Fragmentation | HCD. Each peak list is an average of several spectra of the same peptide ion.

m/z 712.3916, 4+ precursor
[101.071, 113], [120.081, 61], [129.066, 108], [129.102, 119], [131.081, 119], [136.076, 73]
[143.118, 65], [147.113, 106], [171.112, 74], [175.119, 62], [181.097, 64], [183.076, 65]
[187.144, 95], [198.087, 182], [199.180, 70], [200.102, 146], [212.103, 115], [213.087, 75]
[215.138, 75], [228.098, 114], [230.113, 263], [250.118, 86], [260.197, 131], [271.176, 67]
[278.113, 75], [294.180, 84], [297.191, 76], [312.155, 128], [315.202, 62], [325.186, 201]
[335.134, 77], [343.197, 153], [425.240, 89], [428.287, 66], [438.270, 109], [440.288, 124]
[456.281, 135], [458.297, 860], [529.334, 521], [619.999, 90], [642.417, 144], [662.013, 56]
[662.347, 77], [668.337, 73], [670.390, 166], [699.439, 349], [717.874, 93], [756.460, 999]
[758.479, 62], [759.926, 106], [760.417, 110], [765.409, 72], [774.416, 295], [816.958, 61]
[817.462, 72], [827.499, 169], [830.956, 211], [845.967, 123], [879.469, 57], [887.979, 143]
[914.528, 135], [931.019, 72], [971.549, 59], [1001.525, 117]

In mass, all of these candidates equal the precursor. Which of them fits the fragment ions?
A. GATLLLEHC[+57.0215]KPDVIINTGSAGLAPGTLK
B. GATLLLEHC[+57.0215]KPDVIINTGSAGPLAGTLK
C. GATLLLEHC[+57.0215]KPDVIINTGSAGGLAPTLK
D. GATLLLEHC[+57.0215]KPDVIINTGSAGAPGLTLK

Answer: C
Matched b and y ions: 16 for A, 16 for B, 19 for C and 16 for D.

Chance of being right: 0.99
What each peak is: y8 (756.46) | y4 (458.30) | y5 (529.33) | y7 (699.44) | b14(2+) (774.42) | b3 (230.11) | b15(2+) (830.96) | b4-H2O (325.19) | y9 (827.50) | b4 (343.20) | y6 (642.42) | b16(2+) (887.98) | b5 (456.28) | y10 (914.53) | y2 (260.20) | int. PDV (312.16) | y4-H2O (440.29) | y1-H2O (129.10) | b19-H2O(2+) (1001.53) | b3-H2O (212.10) | a2 (101.07) | b5-H2O (438.27) | b2 (129.07) | y1 (147.11) | int. TL-CO (187.14) | b13(2+) (717.87) | int. PDVI (425.24) | int. PD (213.09) | int. TL (215.14) | int. GL (171.11) | b12(2+) (668.34) | b8-H2O (817.46) | b14-H2O(2+) (765.41) | a5 (428.29) | int. GL-CO (143.12) | a4 (315.20) | y11 (971.55) | b16-NH3(2+) (879.47)